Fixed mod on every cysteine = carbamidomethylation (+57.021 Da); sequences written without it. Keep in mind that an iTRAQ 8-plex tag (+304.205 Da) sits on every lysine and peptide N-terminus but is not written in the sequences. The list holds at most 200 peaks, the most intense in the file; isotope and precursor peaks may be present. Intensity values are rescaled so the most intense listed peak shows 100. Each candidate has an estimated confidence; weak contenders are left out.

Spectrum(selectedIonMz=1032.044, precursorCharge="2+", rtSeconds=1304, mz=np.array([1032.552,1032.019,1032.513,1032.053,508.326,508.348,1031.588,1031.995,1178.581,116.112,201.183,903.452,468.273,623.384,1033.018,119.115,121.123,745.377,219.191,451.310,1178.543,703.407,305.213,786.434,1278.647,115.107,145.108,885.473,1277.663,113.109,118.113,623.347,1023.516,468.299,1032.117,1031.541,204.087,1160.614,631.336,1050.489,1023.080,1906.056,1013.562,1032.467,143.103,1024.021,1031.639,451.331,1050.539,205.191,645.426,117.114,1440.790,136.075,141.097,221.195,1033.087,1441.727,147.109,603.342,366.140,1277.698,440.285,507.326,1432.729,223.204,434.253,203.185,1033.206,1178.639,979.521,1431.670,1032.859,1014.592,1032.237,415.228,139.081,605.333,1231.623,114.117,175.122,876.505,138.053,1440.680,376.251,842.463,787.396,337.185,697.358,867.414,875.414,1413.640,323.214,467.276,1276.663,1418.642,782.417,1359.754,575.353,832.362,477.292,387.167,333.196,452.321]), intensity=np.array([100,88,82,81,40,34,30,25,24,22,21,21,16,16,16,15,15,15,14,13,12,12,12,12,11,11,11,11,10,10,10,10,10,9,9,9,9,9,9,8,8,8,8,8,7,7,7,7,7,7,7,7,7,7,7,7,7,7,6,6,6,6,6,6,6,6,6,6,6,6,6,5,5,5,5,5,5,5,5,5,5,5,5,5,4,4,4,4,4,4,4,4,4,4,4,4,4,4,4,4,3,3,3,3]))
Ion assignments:
451.310  y1
508.348  y2
786.434  y4
1013.562  y6
1160.614  y7
1432.729  y10
468.273  b1
631.336  b2
745.377  b3
903.452  b5
1050.539  b6
1178.581  b7
1277.663  b8
440.285  a1
603.342  a2
1023.516  prec-NH3(2+)
136.075  imm. Y
305.213  tag ion
113.109  tag reporter
114.117  tag reporter
115.107  tag reporter
116.112  tag reporter
117.114  tag reporter
118.113  tag reporter
119.115  tag reporter
121.123  tag reporter
1024.021  prec-NH3(2+) iso1
Assignment: YYNSAFQVYN(deam)GK [98%]
PTMs: deamidation on N10
Formula: C82[13C]14H139N21[15N]2O27
Monoisotopic mass: 2062.0621 Da
Matched intensity: 26%
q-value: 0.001
Source protein: Subtilisin-like protease (Ahy_A04g017840, A0A445DC69)
Location: 210-221
Order not shown by the fragments: S4-A5, Y9-N10

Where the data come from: This one is from Arachis hypogaea. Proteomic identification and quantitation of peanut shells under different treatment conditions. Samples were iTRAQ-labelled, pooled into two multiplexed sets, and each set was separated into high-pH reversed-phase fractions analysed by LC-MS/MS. Recorded for this sample: run type: fraction series; material: shell; extract: high-pH reversed-phase peptide fraction; itraq channels: mixed treatment conditions. The peptides result from digestion with trypsin. The instrument used was TripleTOF 5600.